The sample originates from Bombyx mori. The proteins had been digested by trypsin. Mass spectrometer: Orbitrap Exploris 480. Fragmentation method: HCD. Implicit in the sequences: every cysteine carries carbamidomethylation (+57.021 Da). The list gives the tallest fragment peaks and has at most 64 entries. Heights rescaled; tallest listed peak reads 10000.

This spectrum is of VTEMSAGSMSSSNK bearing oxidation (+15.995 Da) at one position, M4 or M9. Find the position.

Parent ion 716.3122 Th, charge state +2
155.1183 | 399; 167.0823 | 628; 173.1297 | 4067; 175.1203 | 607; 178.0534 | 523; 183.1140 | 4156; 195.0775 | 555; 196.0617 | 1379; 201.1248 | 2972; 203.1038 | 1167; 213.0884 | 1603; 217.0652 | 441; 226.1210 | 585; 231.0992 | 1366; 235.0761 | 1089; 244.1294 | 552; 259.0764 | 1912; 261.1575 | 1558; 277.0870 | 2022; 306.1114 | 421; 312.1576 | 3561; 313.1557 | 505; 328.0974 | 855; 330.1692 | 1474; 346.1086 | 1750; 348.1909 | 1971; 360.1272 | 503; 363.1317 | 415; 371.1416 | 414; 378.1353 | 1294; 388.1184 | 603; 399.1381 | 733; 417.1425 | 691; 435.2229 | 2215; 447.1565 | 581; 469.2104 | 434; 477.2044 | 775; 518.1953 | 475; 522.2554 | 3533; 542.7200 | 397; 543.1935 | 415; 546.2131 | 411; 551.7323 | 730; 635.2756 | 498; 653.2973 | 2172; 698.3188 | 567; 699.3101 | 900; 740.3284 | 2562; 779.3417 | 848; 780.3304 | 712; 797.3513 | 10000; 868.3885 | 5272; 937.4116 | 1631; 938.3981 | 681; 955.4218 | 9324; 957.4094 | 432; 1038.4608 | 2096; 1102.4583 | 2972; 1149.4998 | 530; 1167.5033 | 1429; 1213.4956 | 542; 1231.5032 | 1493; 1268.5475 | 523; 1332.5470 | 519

So it is M4: VTEM(ox)SAGSMSSSNK. The ion evidence from y8 at 797.3513, y9 at 868.3885 and y10 at 955.4218 matches a modified M4 and not a modification on M9.

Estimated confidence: 99%
Annotation: a2 (173.1297) | b2-H2O (183.1140) | b2 (201.1248) | int(TE-CO) (203.1038) | int(TE-H2O) (213.0884) | int(M(ox)S-H2O) (217.0652) | int(TE) (231.0992) | int(M(ox)S) (235.0761) | y2-NH3 (244.1294) | int(EM(ox)-H2O) (259.0764) | y2 (261.1575) | int(EM(ox)) (277.0870) | int(M(ox)SA) (306.1114) | b3-H2O (312.1576) | b3 (330.1692) | y3 (348.1909) | int(TEM(ox)-H2O) (360.1272) | int(TEM(ox)) (378.1353) | y4 (435.2229) | y10-H2O++ (469.2104) | b4 (477.2044) | y5 (522.2554) | y11++ (551.7323) | b6 (635.2756) | y6 (653.2973) | y7 (740.3284) | y8-H2O (779.3417) | y8-NH3 (780.3304) | y8 (797.3513) | y9 (868.3885) | y10-H2O (937.4116) | y10-NH3 (938.3981) | y10 (955.4218) | y11-CH4SO (1038.4608) | y11 (1102.4583) | y12-CH4SO (1167.5033) | y12-H2O (1213.4956) | y12 (1231.5032) | y13-CH4SO (1268.5475) | y13 (1332.5470)